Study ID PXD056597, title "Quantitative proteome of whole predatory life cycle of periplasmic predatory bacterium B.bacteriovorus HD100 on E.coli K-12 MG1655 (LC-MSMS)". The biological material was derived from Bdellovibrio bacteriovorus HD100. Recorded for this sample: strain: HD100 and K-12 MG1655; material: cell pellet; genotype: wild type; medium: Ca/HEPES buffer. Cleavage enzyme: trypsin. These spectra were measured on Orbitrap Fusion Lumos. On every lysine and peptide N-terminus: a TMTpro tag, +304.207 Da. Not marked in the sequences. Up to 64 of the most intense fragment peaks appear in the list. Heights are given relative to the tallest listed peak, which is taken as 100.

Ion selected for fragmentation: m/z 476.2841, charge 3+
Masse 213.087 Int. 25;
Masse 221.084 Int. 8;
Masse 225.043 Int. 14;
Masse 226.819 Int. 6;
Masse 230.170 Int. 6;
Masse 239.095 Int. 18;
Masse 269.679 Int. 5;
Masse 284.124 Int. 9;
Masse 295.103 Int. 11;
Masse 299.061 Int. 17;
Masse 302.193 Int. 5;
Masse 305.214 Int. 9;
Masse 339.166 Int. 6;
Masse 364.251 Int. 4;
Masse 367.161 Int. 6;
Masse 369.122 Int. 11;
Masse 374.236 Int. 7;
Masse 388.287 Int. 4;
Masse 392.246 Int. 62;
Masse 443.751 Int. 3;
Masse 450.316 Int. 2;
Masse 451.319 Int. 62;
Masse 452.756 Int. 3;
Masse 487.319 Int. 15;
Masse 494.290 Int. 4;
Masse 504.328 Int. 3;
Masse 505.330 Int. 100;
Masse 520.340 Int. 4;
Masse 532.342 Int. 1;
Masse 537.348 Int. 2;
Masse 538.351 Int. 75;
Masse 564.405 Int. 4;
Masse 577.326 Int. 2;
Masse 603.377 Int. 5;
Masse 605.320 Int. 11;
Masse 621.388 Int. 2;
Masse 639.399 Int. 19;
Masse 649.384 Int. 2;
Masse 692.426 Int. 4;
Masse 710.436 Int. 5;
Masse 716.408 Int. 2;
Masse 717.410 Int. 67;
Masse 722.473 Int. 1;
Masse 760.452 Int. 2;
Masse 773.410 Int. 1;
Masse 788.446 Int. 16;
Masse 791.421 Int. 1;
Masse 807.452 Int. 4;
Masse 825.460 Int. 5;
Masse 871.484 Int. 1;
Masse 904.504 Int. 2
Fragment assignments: 213.087 internal PD, 269.679 y2++, 284.124 internal PDA, 305.214 tag ion, 364.251 a1, 392.246 b1, 451.319 y1, 452.756 y6-H2O++, 487.319 b2-H2O, 505.330 b2, 520.340 y2-H2O, 538.351 y2, 621.388 y3-H2O, 639.399 y3, 692.426 y4-H2O, 710.436 y4, 717.410 b4, 760.452 a5, 788.446 b5, 807.452 y5-H2O, 825.460 y5, 871.484 b6-H2O, 904.504 y6-H2O
Candidate: SIPDATSK
Est. probability: 99%
Close rivals: none
Theoretical neutral mass: 1425.8324 Da | Precursor error: -1.4 ppm | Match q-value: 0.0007 | Protein match: Uncharacterized protein (Bd1797, Q6MM47) | Organism: Bdellovibrio bacteriovorus | Neutral mass: 1425.830 Da | Residues the ladder does not order: none